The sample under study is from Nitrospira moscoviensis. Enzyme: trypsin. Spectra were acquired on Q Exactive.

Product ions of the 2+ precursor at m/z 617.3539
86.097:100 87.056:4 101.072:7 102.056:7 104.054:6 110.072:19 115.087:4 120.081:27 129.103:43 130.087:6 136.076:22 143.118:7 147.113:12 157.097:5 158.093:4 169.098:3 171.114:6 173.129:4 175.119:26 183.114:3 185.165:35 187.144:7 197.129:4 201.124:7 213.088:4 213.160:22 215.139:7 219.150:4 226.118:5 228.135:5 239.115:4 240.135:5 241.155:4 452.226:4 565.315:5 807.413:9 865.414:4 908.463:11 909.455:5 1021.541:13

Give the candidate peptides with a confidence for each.
1) LVLTNQLNYR, probability 99%

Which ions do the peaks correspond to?
175.12 y1, 452.23 y3, 565.32 y4, 807.41 y6, 908.46 y7, 1021.54 y8, 213.16 b2, 158.09 y1-NH3, 185.17 a2, 187.14 LT-CO internal, 197.13 LT-H2O internal, 215.14 LT internal, 228.14 LN internal, 86.10 imm. L/I, 87.06 imm. N, 101.07 imm. Q, 136.08 imm. Y

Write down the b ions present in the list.
b2.

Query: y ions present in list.
y1, y3, y4, y6, y7 and y8.